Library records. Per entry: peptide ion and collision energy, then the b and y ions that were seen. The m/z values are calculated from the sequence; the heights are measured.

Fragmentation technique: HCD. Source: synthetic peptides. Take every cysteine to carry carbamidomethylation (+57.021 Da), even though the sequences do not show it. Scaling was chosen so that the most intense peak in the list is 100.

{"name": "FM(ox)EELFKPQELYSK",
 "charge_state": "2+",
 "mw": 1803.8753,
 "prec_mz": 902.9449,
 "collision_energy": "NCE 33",
 "MZ": [147.113,234.145,295.111,397.208,424.154,510.292,553.196,626.850,639.335,666.280,691.372,704.844,755.893,767.393,813.349,829.411,864.446,941.444,992.541,1139.609,1252.694,1295.598,1381.736,1408.682,1510.779,1571.745],
 "height": [18,47,35,29,20,13,23,2,10,14,6,2,11,4,9,9,100,2,34,35,17,3,10,4,15,2],
 "ion": ["y1","y2","b2","y3","b3","y4","b4","y10++","y5","b5","y11++","b11++","y12++","y6","b6","y13++","y7","b7","y8","y9","y10","b10","y11","b11","y12","b12"]}

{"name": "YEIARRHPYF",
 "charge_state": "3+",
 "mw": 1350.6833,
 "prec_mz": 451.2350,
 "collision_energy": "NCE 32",
 "MZ": [166.086,293.113,329.150,395.222,426.202,438.235,463.751,473.754,512.278,530.296,563.261,593.809,594.817,719.362,789.437],
 "height": [18,6,3,3,6,1,8,7,7,66,2,5,100,2,4],
 "ion": ["y1","b2","y2","b6++","y3","y6++","b7++","y7++","b8++","y8++","y4","b9++","y9++","y5","b6"]}

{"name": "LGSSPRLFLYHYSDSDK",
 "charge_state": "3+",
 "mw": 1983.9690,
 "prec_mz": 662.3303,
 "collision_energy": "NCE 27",
 "MZ": [147.113,171.113,258.145,262.140,345.177,349.172,426.180,429.745,464.199,486.287,507.712,551.231,564.254,567.819,598.331,636.348,711.415,714.294,717.880,761.396,772.381,818.910,820.907,851.353,858.483,862.426,864.423,907.939,919.939,936.450,971.567,1014.416,1127.500,1134.631,1271.690],
 "height": [36,20,5,8,2,55,71,6,6,7,23,35,5,4,2,63,2,94,22,8,1,61,18,43,21,7,15,44,65,100,40,16,3,57,3],
 "ion": ["y1","b2","b3","y2","b4","y3","y7++","b8++","y4","b9++","y8++","y5","y9++","b10++","b6","b11++","b7","y6","b12++","b13++","y12++","b14++","y13++","y7","b8","b15++","y14++","y15++","b16++","y16++","b9","y8","y9","b10","b11"]}

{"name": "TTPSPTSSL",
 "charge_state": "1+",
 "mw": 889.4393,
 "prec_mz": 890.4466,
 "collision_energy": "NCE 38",
 "MZ": [132.102,203.103,219.134,300.155,306.166,387.187,407.214,484.240,504.266,591.298,688.351],
 "height": [4,10,24,2,16,1,10,1,100,14,15],
 "ion": ["y1","b2","y2","b3","y3","b4","y4","b5","y5","y6","y7"]}

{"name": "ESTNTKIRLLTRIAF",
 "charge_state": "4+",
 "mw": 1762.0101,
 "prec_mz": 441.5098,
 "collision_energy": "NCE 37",
 "MZ": [166.086,237.123,495.316,506.309,516.319,551.858,615.906,666.430,720.440,723.451,773.975,833.524],
 "height": [94,9,12,10,9,64,65,100,11,72,9,14],
 "ion": ["y1","y2","y8++","y4","y13+++","y9++","y10++","y11++","y6","y12++","y13++","y7"]}

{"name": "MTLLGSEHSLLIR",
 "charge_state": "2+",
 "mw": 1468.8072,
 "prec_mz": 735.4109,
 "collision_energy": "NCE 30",
 "MZ": [175.119,233.095,288.203,346.180,401.287,506.283,514.371,562.825,601.403,619.367,669.891,738.462,867.505,954.537,1011.558,1124.642,1237.726],
 "height": [14,17,3,14,7,18,3,30,12,25,14,20,11,15,100,34,14],
 "ion": ["y1","b2","y2","b3","y3","y9++","y4","y10++","y5","y11++","y12++","y6","y7","y8","y9","y10","y11"]}

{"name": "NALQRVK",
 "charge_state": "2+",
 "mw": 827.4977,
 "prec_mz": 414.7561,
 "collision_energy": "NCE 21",
 "MZ": [147.113,186.087,299.171,322.216,357.735,530.341,583.331,643.425,682.399],
 "height": [20,51,17,35,35,49,12,100,21],
 "ion": ["y1","b2","b3","y5++","y6++","y4","b5","y5","b6"]}

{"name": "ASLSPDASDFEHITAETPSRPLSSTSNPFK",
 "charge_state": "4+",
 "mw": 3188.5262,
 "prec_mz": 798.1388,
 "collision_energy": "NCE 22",
 "MZ": [147.113,159.076,272.160,359.193,391.234,456.245,571.272,629.273,642.309,685.815,690.692,736.339,759.899,780.389,782.729,821.071,824.420,850.082,859.939,873.761,910.463,944.454,967.005,973.465,1011.160,1100.056,1173.590],
 "height": [1,8,8,49,1,1,1,1,1,1,1,1,4,3,2,2,1,3,2,4,9,100,6,35,6,1,1],
 "ion": ["y1","b2","b3","b4","y3","b5","b6","b12++","b7","b13++","y19+++","b14++","y14++","y7","y21+++","y22+++","y15++","y23+++","y16++","y24+++","y17++","y26+++","y18++","y27+++","y28+++","y20++","y21++"]}

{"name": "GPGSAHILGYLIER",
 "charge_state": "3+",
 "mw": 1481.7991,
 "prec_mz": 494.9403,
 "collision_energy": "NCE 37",
 "MZ": [155.081,175.119,212.103,254.119,299.135,304.162,310.661,367.203,417.246,507.231,530.330,557.324,620.315,636.359,664.870,693.393,733.399,750.414,790.421,863.499,953.484,976.583],
 "height": [19,48,3,2,1,16,1,2,40,16,35,8,8,2,6,17,8,100,5,96,4,41],
 "ion": ["b2","y1","b3","b6++","b4","y2","b7++","b8++","y3","b6","y4","y9++","b7","y11++","y12++","y5","b8","y6","b9","y7","b10","y8"]}

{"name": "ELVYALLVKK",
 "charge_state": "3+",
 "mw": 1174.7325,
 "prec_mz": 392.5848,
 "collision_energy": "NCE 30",
 "MZ": [147.113,187.642,243.134,244.184,275.208,300.726,336.244,342.202,374.276,417.776,467.310,487.360,505.266,515.321,576.303,600.444,671.481,834.545],
 "height": [23,1,12,6,47,13,28,13,41,76,17,68,1,1,2,75,100,34],
 "ion": ["y1","y3++","b2","y4++","y2","y5++","y6++","b3","y3","y7++","y8++","y4","b4","b9++","b5","y5","y6","y7"]}